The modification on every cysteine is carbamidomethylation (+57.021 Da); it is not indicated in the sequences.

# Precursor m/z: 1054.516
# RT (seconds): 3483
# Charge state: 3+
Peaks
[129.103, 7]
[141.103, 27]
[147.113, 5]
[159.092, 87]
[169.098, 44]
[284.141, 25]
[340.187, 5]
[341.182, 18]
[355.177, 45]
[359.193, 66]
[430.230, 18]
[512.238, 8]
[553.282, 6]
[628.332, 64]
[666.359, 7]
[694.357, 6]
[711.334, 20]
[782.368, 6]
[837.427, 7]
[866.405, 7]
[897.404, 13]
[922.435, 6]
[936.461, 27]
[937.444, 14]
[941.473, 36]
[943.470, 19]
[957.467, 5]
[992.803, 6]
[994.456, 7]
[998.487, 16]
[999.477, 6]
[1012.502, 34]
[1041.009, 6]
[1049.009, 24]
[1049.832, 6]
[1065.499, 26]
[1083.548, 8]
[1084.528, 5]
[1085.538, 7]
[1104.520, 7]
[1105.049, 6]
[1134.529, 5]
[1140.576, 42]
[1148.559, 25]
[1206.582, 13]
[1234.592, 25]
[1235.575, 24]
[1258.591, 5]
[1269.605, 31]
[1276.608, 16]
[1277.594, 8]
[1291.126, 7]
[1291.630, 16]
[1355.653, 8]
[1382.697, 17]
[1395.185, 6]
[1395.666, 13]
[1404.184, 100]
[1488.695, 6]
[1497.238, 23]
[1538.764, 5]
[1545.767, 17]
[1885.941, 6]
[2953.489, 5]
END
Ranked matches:
1) APWPELGDAQPNPDKYLEGAAGQQPTAPDK	99%
Modifications: none
Chemical formula: C140H209N37O47
Explained intensity: 86%
Protein match: Sodium-dependent phosphate transport protein 2B (SLC34A2, O95436)
Residues: 2-31
Order not shown by the fragments: A1-P2, G7-D8, P11-N12, P13-D14, G22-Q24, P25-T26, P28-D29
Fragment matches: y27²⁺ (1404.184) | Imm-W (159.092) | y3 (359.193) | y6 (628.332) | b3 (355.177) | b2 (169.098) | y12 (1140.576) | y9 (941.473) | y10 (1012.502) | y13 (1269.605) | a2 (141.103) | y27³⁺ (936.461) | b10 (1065.499) | y24²⁺ (1234.592) | PW internal (284.141) | y22²⁺ (1148.559) | y20²⁺ (1049.009) | y28²⁺ (1497.238) | y18²⁺ (943.470) | y3-H2O (341.182) | y4 (430.230) | y15 (1545.767) | y14 (1382.697) | y28³⁺ (998.487) | b12 (1276.608) | y25²⁺ iso1 (1291.630) | b9 (937.444) | y27-NH3²⁺ (1395.666) | y11 (1083.548) | y26²⁺ (1355.653) | PELGD internal (512.238) | y1-H2O (129.103) | y16²⁺ (837.427) | b8 (866.405) | y25²⁺ (1291.126) | y21-NH3²⁺ (1104.520) | a6 (666.359) | b14 (1488.695) | y27-H2O²⁺ (1395.185) | y18 (1885.941) | b6 (694.357) | b12-H2O (1258.591) | y1 (147.113) | PEL internal (340.187)

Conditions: The sample material stems from Homo sapiens. The digest was prepared with trypsin. Method used for fragmentation: HCD.